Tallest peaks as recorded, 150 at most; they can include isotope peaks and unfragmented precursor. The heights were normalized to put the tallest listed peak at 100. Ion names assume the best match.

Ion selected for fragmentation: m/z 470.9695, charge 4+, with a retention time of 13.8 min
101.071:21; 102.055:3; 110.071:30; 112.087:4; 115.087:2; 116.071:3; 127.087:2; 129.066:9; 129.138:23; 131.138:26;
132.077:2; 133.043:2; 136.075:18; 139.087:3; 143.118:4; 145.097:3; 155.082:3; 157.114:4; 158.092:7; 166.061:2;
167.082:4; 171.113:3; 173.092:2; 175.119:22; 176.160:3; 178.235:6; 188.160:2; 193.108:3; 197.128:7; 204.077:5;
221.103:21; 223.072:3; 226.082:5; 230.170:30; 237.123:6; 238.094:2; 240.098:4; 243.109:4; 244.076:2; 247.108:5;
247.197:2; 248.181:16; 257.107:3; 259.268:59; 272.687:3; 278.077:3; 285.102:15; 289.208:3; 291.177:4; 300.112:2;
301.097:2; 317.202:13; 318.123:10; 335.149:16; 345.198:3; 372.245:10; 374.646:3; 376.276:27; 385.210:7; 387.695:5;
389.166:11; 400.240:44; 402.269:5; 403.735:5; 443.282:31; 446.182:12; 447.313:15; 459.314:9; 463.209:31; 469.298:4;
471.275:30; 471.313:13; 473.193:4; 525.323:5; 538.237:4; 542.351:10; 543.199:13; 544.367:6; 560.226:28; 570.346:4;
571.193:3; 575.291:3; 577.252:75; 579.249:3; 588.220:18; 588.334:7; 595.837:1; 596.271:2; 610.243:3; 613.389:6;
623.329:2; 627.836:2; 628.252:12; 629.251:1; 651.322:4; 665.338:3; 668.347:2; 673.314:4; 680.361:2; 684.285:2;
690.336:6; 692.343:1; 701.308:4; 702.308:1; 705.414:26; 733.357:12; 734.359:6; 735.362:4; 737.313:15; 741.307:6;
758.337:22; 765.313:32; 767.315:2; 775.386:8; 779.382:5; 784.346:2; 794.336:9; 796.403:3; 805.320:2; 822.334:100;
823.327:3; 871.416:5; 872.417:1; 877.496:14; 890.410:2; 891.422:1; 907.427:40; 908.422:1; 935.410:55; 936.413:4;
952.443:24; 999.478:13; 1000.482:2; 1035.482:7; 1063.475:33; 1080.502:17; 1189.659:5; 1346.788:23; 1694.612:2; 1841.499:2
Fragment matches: 822.334 is b7, 577.252 is y4, 935.410 is b8, 907.427 is a8, 1063.475 is b9, 765.313 is b6, 463.209 is y3, 110.071 is immonium H, 560.226 is y4-NH3, 131.138 is reporter ion, 129.138 is reporter ion, 175.119 is y1, 758.337 is b7-CH4SO, 101.071 is immonium Q, 221.103 is b2-CH4SO, 335.149 is y2, 285.102 is b2, 737.313 is a6, 999.478 is b9-CH4SO, 733.357 is y12-NH3^2+, 628.252 is b5, 446.182 is y3-NH3, 318.123 is y2-NH3, 794.336 is a7, 158.092 is y1-NH3, 1035.482 is a9, 690.336 is y5, 871.416 is b8-CH4SO, 673.314 is y5-NH3, 936.413 is b8 M+1, 701.308 is b6-CH4SO, 112.087 is immonium R-NH3, 374.646 is b6-NH3^2+, 610.243 is b5-H2O, 257.107 is a2, 133.043 is immonium C(cam), 1000.482 is b9-CH4SO M+1, 596.271 is b10^2+, 629.251 is b5 M+1, 872.417 is b8-CH4SO M+1, 702.308 is b6-CH4SO M+1
Rank 1: M(ox)HNTQHGLQQLNQC(cam)R [0.98]
Modifications: oxidation on M1 and carbamidomethylation on C14 | Calculated mass: 1879.8530 Da | Precursor error: -2.2 ppm | Intensity explained: 50% | Bonds covered: 11 of 14 | Taxon: Bacillus subtilis

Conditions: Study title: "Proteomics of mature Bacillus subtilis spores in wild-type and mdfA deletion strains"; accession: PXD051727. This sample is of Bacillus subtilis PY79 origin. Sample conditions: strain: PY79; material: mature spores; extract: high pH reversed-phase peptide fraction; fraction: 2. Enzymatic digestion was performed using trypsin. Mass spectrometer: Orbitrap Fusion.